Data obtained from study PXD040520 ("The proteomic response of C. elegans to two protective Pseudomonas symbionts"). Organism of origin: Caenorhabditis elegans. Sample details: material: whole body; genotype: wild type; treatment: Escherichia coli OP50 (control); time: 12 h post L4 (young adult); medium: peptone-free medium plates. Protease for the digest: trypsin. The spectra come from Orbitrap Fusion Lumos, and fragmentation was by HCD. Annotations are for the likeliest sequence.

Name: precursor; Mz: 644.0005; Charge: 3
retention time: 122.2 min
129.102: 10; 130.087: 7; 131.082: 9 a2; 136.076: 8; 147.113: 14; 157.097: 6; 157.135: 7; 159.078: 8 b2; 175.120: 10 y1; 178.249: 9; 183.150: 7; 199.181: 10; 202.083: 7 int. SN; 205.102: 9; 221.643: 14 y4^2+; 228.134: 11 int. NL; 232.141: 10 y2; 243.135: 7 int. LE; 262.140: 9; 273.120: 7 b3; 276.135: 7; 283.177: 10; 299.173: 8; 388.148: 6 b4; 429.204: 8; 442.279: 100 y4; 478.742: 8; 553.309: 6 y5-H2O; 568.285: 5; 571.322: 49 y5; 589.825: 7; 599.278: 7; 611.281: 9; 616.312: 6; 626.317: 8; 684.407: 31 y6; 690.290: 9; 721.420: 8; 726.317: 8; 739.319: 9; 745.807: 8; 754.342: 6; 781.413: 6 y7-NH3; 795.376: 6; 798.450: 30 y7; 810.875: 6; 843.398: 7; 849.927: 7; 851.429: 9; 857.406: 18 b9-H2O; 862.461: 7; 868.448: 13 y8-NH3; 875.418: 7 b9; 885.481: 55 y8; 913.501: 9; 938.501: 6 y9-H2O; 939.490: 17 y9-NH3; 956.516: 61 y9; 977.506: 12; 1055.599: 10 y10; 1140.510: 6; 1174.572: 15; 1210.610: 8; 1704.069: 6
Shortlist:
1) SANDTTLATVASNLEPIGR - 99%
Molecular formula: C80H136N24O31
Monoisotopic mass: 1928.9803 Da
Error: -0.3 ppm
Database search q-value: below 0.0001
Protein match: Guanine nucleotide-binding protein subunit beta-1 (gpb-1, P17343)
Taxon: Caenorhabditis elegans
Stretches of unproven order: S1-A2, T5-T9, P16-I17